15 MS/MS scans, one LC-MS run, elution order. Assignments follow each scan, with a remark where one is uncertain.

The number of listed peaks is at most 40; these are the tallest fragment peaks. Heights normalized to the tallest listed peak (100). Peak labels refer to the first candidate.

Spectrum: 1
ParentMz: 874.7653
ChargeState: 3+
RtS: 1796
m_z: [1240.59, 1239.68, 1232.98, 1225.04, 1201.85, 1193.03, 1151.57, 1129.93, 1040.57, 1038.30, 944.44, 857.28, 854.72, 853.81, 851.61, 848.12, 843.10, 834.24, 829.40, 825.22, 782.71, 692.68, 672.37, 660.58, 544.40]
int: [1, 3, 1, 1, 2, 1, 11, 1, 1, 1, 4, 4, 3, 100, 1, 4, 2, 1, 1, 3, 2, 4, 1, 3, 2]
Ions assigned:
692.68: y12++
857.28: b7
1239.68: b11
782.71: b14++
1151.57: b21++
1240.59: b11 M+1
Matches:
* [TMT6plex]-ANEAGGQVGPEAPRPPETSPEM[Oxidation]R - probable
Chemical formula: C106[13C]4H177N32[15N]O39S | Intensity explained: 16% | Backbone bonds with an ion: 4 of 22 | Taxon: Homo sapiens | Precursor neutral mass: 2621.274 Da

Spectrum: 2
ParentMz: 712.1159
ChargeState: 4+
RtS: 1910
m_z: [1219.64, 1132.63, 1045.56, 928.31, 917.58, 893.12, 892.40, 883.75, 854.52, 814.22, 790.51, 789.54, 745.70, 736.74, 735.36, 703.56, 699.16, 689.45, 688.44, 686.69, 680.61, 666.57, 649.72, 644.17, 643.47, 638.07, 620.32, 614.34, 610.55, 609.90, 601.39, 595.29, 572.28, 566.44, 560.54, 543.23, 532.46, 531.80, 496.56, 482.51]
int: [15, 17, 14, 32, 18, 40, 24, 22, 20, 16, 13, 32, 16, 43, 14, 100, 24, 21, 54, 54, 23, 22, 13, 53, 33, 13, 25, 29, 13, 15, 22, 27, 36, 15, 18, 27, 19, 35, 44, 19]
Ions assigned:
688.44: y6
789.54: y7
917.58: y8
1045.56: y10
1132.63: y11
1219.64: y12
928.31: y19++
735.36: y22+++
643.47: b5
854.52: b7
496.56: b8++
531.80: b9++
560.54: b10++
609.90: b11++
666.57: b12++
745.70: b14++
814.22: b15++
572.28: b16+++
620.32: b18+++
686.69: b20+++
883.75: y18-H2O++
736.74: b14-H2O++
689.45: y6 M+1
790.51: y7 M+1
Matches:
* [TMT6plex]-SAPASPNHAGVLSAHSSGAQTPESLSR - secure
Chemical formula: C116[13C]4H194N37[15N]O42 | Intensity explained: 58% | Backbone bonds with an ion: 15 of 26 | Taxon: Homo sapiens | Precursor neutral mass: 2844.434 Da

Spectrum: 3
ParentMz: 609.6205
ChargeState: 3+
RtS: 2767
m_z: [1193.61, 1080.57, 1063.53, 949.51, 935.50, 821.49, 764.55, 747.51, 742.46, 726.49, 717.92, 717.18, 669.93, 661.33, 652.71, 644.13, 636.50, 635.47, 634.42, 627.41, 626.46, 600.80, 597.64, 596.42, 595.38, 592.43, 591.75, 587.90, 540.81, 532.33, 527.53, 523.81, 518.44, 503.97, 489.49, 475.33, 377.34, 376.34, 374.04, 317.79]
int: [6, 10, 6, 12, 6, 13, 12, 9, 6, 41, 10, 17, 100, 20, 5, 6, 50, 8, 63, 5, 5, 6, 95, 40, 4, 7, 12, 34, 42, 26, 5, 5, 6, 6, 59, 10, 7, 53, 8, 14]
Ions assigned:
634.42: y5
317.79: y5++
747.51: y6
949.51: b7
1080.57: b8
540.81: b8++
1193.61: b9
597.64: b9++
717.18: b11-H2O++
475.33: b3 or b7++
635.47: y5 M+1
Matches:
* [TMT6plex]-ASSDTEEMLPC[Carbamidomethyl]TTR - probable
Chemical formula: C70[13C]4H124N19[15N]O29S2 | Intensity explained: 34% | Backbone bonds with an ion: 3 of 13 | Taxon: Homo sapiens | Precursor neutral mass: 1825.840 Da

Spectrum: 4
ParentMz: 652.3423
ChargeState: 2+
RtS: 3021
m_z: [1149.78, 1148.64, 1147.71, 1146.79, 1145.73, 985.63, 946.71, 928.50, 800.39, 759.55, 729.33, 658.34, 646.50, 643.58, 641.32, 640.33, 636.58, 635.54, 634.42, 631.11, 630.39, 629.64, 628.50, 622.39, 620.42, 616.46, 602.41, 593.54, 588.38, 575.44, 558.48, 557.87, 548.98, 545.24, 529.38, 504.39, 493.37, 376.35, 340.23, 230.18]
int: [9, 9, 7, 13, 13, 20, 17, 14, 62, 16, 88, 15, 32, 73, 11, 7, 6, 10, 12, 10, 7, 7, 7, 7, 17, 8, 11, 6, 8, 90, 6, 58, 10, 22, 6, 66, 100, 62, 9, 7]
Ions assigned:
376.35: y1
504.39: y2
575.44: y3
646.50: y4
759.55: y5
985.63: y7
493.37: y7++
557.87: y8++
545.24: b4
658.34: b5
729.33: b6
800.39: b7
928.50: b8
558.48: y3-NH3
628.50: y4-H2O
548.98: y8-H2O++
640.33: b5-H2O
641.32: b5-NH3
630.39: a5
643.58: precursor-H2O++
Matches:
* [Acetyl]-M[Oxidation]EPELAAQK[TMT6plex] - secure
Chemical formula: C53[13C]4H95N12[15N]O19S | Intensity explained: 80% | Backbone bonds with an ion: 7 of 8 | Taxon: Homo sapiens | Precursor neutral mass: 1302.670 Da

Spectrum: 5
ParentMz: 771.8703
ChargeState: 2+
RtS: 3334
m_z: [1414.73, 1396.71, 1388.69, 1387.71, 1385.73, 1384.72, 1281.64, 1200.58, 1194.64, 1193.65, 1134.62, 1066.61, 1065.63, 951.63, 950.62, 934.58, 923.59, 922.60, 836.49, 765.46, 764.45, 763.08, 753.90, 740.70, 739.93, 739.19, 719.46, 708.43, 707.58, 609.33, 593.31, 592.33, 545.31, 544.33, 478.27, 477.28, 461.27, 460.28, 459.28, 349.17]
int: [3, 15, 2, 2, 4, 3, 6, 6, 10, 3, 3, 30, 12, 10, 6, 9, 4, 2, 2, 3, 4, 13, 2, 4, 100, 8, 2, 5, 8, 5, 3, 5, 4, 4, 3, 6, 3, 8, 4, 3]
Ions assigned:
609.33: y5
934.58: b6
1134.62: b8
592.33: y5-NH3
1193.65: a9
763.08: precursor-H2O++
593.31: y5-NH3 M+1
Matches:
* [TMT6plex]-EIEAFDAESM[Oxidation]R - uncertain
Precursor neutral mass: 1541.726 Da

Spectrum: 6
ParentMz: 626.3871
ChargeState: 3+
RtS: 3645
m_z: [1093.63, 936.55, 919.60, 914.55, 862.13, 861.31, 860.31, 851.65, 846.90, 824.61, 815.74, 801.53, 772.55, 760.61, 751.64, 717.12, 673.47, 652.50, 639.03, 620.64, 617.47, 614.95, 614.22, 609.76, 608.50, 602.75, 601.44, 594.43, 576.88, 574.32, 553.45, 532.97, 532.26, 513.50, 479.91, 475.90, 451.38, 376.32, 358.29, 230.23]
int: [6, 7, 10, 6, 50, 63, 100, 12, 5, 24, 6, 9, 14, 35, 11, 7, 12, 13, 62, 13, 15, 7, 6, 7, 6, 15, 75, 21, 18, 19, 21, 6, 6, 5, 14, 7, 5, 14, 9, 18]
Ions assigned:
376.32: y1
601.44: y3
479.91: y4++
553.45: y5++
602.75: y6++
652.50: y7++
717.12: y8++
760.61: y9++
358.29: b1
574.32: b3
673.47: b4
772.55: b5
919.60: b6
639.03: b7++
451.38: b6-H2O++
751.64: b9++ or y9-H2O++
620.64: precursor-H2O+++
Matches:
* [TMT6plex]-QSEVVFK[TMT6plex]PQK[TMT6plex] - secure
Chemical formula: C78[13C]12H148N17[15N]3O22 | Intensity explained: 46% | Backbone bonds with an ion: 8 of 9 | Taxon: Homo sapiens | Precursor neutral mass: 1876.139 Da

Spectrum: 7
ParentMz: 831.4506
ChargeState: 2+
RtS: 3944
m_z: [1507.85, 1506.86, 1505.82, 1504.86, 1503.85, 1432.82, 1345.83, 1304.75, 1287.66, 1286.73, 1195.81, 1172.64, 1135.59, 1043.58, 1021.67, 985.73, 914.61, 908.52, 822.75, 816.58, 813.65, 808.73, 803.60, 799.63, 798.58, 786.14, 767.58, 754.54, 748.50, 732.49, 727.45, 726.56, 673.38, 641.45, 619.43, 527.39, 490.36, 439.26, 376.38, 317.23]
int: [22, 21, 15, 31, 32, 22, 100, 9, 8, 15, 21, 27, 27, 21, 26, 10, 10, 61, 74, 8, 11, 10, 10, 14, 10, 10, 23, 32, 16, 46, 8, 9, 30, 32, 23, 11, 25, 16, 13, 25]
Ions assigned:
376.38: y1
490.36: y2
619.43: y3
748.50: y4
908.52: y5
1021.67: y6
1135.59: y7
1345.83: y9
673.38: y9++
317.23: b1
527.39: b3
641.45: b4
754.54: b5
914.61: b6
1043.58: b7
1172.64: b8
1286.73: b9
726.56: a5
822.75: precursor-H2O++
1287.66: b9 M+1
Matches:
* [TMT6plex]-SPLNIC[Carbamidomethyl]EENK[TMT6plex] - secure
Chemical formula: C65[13C]8H122N16[15N]2O23S | Intensity explained: 63% | Backbone bonds with an ion: 8 of 9 | Taxon: Homo sapiens | Precursor neutral mass: 1660.887 Da

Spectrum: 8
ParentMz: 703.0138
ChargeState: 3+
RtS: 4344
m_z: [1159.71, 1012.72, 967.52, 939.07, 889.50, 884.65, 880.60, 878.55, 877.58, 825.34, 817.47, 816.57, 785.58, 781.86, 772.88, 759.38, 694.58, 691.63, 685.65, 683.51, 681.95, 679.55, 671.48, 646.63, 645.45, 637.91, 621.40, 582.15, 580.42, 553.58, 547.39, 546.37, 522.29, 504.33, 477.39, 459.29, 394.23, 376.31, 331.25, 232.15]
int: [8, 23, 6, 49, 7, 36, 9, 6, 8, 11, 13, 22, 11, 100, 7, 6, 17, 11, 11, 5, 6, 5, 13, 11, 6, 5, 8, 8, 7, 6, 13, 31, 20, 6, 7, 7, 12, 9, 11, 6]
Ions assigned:
232.15: y2
331.25: y3
459.29: y4
546.37: y5
645.45: y6
759.38: y7
816.57: y8
877.58: b5
553.58: b9++
582.15: b10++
646.63: b11++
781.86: b14++
825.34: b15++
671.48: y15-H2O++
547.39: y5 M+1
817.47: y8 M+1
878.55: b5 M+1
Matches:
* [TMT6plex]-LEEFEGGGGGEGNVSQVGR - probable
Chemical formula: C85[13C]4H140N25[15N]O33 | Intensity explained: 50% | Backbone bonds with an ion: 10 of 18 | Taxon: Homo sapiens | Precursor neutral mass: 2106.020 Da

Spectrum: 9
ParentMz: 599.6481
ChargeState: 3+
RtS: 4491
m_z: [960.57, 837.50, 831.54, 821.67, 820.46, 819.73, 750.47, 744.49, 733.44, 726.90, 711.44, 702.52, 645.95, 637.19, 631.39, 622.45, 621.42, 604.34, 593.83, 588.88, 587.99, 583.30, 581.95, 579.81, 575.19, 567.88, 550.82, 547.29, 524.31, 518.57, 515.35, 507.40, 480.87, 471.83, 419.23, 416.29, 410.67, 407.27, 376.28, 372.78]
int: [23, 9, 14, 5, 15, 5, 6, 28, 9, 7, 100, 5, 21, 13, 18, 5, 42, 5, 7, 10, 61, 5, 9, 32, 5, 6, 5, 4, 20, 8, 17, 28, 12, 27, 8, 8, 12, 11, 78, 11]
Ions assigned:
376.28: y1
507.40: y2
621.42: y3
750.47: y4
837.50: y5
419.23: y5++
631.39: b3
744.49: b4
372.78: b4++
831.54: b5
416.29: b5++
960.57: b6
480.87: b6++
524.31: b7++
645.95: b9++
711.44: b10++
604.34: y3-NH3
733.44: y4-NH3
820.46: y5-NH3
407.27: b5-H2O++
471.83: b6-H2O++
515.35: b7-H2O++
579.81: b8-H2O++
702.52: b10-H2O++
593.83: precursor-H2O+++
622.45: y3 M+1
Matches:
* [TMT6plex]-C[Carbamidomethyl]LQLSESENMK[TMT6plex] - secure
Chemical formula: C69[13C]8H131N17[15N]2O25S2 | Intensity explained: 78% | Backbone bonds with an ion: 8 of 10 | Taxon: Homo sapiens | Precursor neutral mass: 1795.922 Da

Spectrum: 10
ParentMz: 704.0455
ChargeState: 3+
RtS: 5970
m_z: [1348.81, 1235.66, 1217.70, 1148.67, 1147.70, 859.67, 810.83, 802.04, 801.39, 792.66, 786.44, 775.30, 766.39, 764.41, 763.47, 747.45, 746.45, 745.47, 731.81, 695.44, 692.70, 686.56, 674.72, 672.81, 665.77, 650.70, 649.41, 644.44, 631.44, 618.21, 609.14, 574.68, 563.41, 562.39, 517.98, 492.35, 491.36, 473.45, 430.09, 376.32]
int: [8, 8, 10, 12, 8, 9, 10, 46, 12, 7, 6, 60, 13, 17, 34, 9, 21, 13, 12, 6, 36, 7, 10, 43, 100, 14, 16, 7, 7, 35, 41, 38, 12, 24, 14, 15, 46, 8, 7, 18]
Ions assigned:
376.32: y1
491.36: y2
562.39: y3
649.41: y4
763.47: y5
644.44: b4
517.98: b7++
1147.70: b8
574.68: b8++
618.21: b9++
674.72: b10++
731.81: b11++
775.30: b12++
631.44: y4-H2O
745.47: y5-H2O
746.45: y5-NH3
609.14: b9-H2O++
801.39: b13-H2O++
473.45: y7-H2O++ or y2-H2O
766.39: b12-H2O++ or b12-NH3++
810.83: b13++ or y13-H2O++
492.35: y2 M+1
563.41: y3 M+1
747.45: y5-NH3 M+1
764.41: y5 M+1
Matches:
* [TMT6plex]-QNTAFQDLSINSADK[TMT6plex] - secure
Chemical formula: C85[13C]8H150N22[15N]2O31 | Intensity explained: 61% | Backbone bonds with an ion: 9 of 14 | Taxon: Homo sapiens | Precursor neutral mass: 2109.115 Da

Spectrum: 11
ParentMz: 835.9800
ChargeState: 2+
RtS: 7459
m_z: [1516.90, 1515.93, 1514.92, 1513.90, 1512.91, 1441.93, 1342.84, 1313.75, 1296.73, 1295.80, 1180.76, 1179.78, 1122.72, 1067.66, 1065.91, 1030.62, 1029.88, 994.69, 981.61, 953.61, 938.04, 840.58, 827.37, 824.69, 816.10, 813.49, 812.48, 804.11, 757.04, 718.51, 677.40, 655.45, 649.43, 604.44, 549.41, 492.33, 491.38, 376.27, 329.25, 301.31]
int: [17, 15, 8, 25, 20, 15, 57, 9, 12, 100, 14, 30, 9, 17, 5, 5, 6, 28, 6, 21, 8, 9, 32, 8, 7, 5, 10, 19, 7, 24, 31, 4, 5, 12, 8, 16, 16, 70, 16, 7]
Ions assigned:
376.27: y1
491.38: y2
604.44: y3
718.51: y4
994.69: y6
1122.72: y7
1179.78: y8
1342.84: y9
329.25: b1
492.33: b2
549.41: b3
677.40: b4
840.58: b5
953.61: b6
1067.66: b7
1180.76: b8
1295.80: b9
301.31: a1
649.43: a4
812.48: a5
827.37: precursor-H2O++
1296.73: b9 M+1
Matches:
* [TMT6plex]-VYGQYLNLDK[TMT6plex] - secure
Chemical formula: C72[13C]8H125N15[15N]2O21 | Intensity explained: 74% | Backbone bonds with an ion: 9 of 9 | Taxon: Homo sapiens | Precursor neutral mass: 1669.945 Da

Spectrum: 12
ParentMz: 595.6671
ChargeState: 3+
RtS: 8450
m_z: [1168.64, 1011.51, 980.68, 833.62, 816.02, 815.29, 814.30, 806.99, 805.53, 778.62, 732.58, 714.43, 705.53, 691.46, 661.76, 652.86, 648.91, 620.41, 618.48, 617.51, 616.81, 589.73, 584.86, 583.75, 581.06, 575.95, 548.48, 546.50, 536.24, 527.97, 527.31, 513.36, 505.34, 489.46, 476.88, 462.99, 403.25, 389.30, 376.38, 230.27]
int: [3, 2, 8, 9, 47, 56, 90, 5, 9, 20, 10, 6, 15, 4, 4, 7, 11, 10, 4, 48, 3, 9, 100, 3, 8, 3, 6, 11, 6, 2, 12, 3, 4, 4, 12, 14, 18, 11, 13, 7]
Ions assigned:
376.38: y1
489.46: y2
527.97: b7++
648.91: b9++
705.53: b10++
714.43: y4-NH3
589.73: precursor-H2O+++
Matches:
* [TMT6plex]-SIM[Oxidation]DNFTEIIK[TMT6plex] - uncertain
* [TMT6plex]-FQNLC[Carbamidomethyl]K[TMT6plex]FDVR - outside chance
More than one sequence is compatible with the scan.
Precursor neutral mass: 1783.979 Da

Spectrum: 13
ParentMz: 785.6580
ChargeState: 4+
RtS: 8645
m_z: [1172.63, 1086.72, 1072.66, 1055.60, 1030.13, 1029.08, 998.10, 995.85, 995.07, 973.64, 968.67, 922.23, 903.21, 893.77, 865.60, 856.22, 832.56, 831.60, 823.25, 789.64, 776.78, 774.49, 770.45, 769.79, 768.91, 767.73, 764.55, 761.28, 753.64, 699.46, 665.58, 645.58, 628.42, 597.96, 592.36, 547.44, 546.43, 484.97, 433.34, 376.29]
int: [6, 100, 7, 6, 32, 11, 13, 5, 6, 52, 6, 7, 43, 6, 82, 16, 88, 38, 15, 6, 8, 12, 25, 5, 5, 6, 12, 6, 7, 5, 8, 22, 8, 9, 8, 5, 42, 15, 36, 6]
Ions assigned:
376.29: y1
433.34: y2
546.43: y3
645.58: y4
774.49: y5
831.60: y6
968.67: y7
597.96: y9++
973.64: b14++
1030.13: b15++
1086.72: b16++
832.56: b19+++
865.60: b20+++
903.21: b21+++
628.42: y4-NH3
484.97: y7++ or y11-H2O+++
547.44: y3 M+1
Matches:
* [TMT6plex]-C[Carbamidomethyl]SSSYSQQIFRPC[Carbamidomethyl]DLIHGEVLGK[TMT6plex] - probable
Chemical formula: C131[13C]8H221N35[15N]2O41S2 | Intensity explained: 75% | Backbone bonds with an ion: 9 of 22 | Taxon: Homo sapiens | Precursor neutral mass: 3138.603 Da

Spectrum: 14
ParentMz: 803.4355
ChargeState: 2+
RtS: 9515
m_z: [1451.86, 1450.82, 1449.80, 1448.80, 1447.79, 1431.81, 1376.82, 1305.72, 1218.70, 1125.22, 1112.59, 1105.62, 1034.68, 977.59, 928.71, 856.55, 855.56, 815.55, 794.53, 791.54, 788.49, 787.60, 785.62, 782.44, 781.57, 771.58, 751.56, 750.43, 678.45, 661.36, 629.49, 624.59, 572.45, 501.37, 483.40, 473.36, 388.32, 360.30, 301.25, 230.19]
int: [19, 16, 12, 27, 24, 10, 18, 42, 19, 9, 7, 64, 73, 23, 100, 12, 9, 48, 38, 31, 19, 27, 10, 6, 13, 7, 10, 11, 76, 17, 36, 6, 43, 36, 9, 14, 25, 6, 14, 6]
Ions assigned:
678.45: y6
791.54: y7
977.59: y8
1034.68: y9
1105.62: y10
1218.70: y11
1305.72: y12
301.25: b1
388.32: b2
501.37: b3
572.45: b4
629.49: b5
815.55: b6
928.71: b7
1112.59: b9
1431.81: b12
661.36: y6-NH3
483.40: b3-H2O
360.30: a2
473.36: a3
794.53: precursor-H2O++
Matches:
* [TMT6plex]-ASLAGWLPSSMTR - secure
Chemical formula: C68[13C]4H117N18[15N]O20S | Intensity explained: 74% | Backbone bonds with an ion: 9 of 12 | Taxon: Homo sapiens | Precursor neutral mass: 1604.856 Da

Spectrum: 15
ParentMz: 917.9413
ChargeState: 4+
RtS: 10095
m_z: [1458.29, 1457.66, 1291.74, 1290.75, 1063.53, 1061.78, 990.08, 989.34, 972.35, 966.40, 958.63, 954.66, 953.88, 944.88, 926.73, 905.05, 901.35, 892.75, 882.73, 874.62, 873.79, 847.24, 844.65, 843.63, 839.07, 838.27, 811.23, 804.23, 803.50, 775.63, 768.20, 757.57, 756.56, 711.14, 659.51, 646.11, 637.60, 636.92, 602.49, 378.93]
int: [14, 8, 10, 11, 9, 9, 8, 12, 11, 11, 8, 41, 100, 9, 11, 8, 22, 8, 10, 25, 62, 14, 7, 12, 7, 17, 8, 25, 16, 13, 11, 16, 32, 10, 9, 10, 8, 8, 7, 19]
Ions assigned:
602.49: y3
659.51: y4
756.56: y5
378.93: y5++
843.63: y6
958.63: y7
811.23: y13++
953.88: y16++
989.34: y17++
1290.75: b10
646.11: b10++
803.50: b13++
882.73: b15++
873.79: b15-H2O++
757.57: y5 M+1
844.65: y6 M+1
1291.74: b10 M+1
Matches:
* [TMT6plex]-ALSEEMADTLEEGSASPTSPDYSLDSPGPEK[TMT6plex] - probable
Chemical formula: C150[13C]8H248N34[15N]2O61S | Intensity explained: 53% | Backbone bonds with an ion: 10 of 30 | Taxon: Homo sapiens | Precursor neutral mass: 3667.736 Da

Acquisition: In terms of species, the sample is from Homo sapiens. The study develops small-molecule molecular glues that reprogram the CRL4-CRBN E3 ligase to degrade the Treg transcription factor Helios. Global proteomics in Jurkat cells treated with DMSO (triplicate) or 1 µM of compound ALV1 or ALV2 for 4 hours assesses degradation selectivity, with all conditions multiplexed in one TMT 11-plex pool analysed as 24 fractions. Sample conditions: run type: fraction series; strain: Jurkat; material: cells; health: T-cell acute lymphoblastic leukemia cell line; time: 4 hours; tmt channels: vehicle (DMSO) x3, ALV1 1 µM, ALV2 1 µM; fraction: 16. Digestion protease: trypsin. Precursors were fragmented using CID; instrument: Orbitrap Fusion Lumos. Fragment m/z values are accurate only to about 0.5.